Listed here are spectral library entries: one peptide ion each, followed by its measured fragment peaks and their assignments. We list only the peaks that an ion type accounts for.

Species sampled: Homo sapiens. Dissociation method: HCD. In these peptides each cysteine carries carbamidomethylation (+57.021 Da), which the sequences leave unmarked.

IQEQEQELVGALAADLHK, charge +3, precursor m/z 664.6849
101.0714 9 immonium Q
102.0555 11 immonium E
110.0717 10 immonium H
147.1130 12 y1
201.1238 8 int(DL-CO)
225.1236 13 b2-NH3
228.1344 64 int(VGA)
229.1184 8 int(DL)
240.0979 11 int(QE-H2O)
242.1501 36 b2
251.1507 6 int(LH)
258.1087 25 int(QE)
266.1614 9 y2-H2O
284.1719 23 y2
371.1923 16 b3
384.2247 8 y7 2+
386.1675 8 int(QEQ)
397.2564 15 y3
448.2525 8 y9 2+
499.2529 10 b4
512.2831 9 y4
515.2092 8 int(QEQE)
583.3197 23 y5
628.2935 13 b5
654.3572 54 y6
739.3297 8 b6-NH3
756.3517 10 b6
767.4442 28 y7
838.4789 13 y8
868.3759 9 b7-NH3
885.3948 47 b7
895.5009 100 y9
994.5695 36 y10
998.4781 18 b8
1107.6539 10 y11
Probability: 99%

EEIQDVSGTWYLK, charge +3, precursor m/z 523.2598
101.0715 15 immonium Q
102.0554 10 a1
129.1025 22 y1-H2O
130.0866 22 y1-NH3
136.0759 18 immonium Y
147.1129 36 y1
159.0918 33 immonium W
187.1078 24 int(VS)
231.0977 15 a2
241.0820 26 b2-H2O
242.1501 27 int(IQ)
244.0931 50 int(QD)
259.0927 49 b2
260.1969 28 y2
288.1348 8 int(TW)
322.1552 11 int(WY-CO)
327.1449 10 int(GTW-H2O)
345.1559 8 int(GTW)
350.1500 8 int(WY)
354.1663 29 b3-H2O
357.1772 48 int(IQD)
371.1920 8 int(EIQ)
372.1763 18 b3
375.2033 10 y6-H2O 2+
418.7184 13 y7-H2O 2+
423.2608 36 y3
432.1882 9 int(SGTW)
482.2239 12 b4-H2O
500.2354 12 b4
597.2532 23 b5-H2O
609.3409 29 y4
615.2637 39 b5
710.3893 17 y5
749.3964 9 y6-H2O
767.4096 42 y6
836.4321 22 y7-H2O
854.4416 100 y7
Probability: 99%

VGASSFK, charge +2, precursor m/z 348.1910
120.0814 5 immonium F
129.0659 1 int(GA)
129.1029 10 a2
130.0866 3 y1-NH3
147.1133 7 y1
157.0978 11 b2
159.0770 1 int(AS)
216.0986 2 int(GAS)
276.1711 2 y2-H2O
294.1822 11 y2
303.1311 2 int(GASS)
381.2141 8 y3
450.2397 1 y4-H2O
468.2476 11 y4
521.2739 1 y5-H2O
539.2845 18 y5
578.2953 4 y6-H2O
596.3060 100 y6
Probability: 99%